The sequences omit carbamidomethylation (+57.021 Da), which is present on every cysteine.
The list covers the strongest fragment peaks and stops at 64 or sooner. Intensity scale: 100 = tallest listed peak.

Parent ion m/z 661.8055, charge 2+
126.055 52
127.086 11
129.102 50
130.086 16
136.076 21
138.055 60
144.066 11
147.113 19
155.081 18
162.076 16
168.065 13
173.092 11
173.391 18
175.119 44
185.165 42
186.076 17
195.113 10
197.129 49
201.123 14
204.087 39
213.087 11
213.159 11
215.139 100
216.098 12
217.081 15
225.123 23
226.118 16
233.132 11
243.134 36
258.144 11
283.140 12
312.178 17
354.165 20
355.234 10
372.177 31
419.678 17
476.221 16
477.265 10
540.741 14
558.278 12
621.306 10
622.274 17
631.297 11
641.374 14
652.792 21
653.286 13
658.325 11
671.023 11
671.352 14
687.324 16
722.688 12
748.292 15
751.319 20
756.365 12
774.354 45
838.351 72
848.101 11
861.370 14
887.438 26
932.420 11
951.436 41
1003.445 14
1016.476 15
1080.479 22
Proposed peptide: ELELSEM[Oxidation]YHR
Probability: 99%
PTMs: oxidation on M7; Monoisotopic mass: 1321.5973 Da; Mass error: -0.6 ppm; Share of listed intensity explained: 45%; Bonds covered: 7 of 9
Explained peaks: 175.119 -> y(1), 312.178 -> y(2), 622.274 -> y(4), 751.319 -> y(5), 838.351 -> y(6), 419.678 -> y(6)++, 951.436 -> y(7), 476.221 -> y(7)++, 1080.479 -> y(8), 540.741 -> y(8)++, 243.134 -> b(2), 372.177 -> b(3), 558.278 -> y(4)-CH4SO, 687.324 -> y(5)-CH4SO, 774.354 -> y(6)-CH4SO, 887.438 -> y(7)-CH4SO, 1016.476 -> y(8)-CH4SO, 225.123 -> b(2)-H2O, 354.165 -> b(3)-H2O, 215.139 -> a(2), 653.286 -> p-NH3++, 136.076 -> imm Y

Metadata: Conditions of this sample: organism: human gut microbiota; material: fecal microbes (stool). Digest: trypsin. Setup: Orbitrap Fusion, HCD.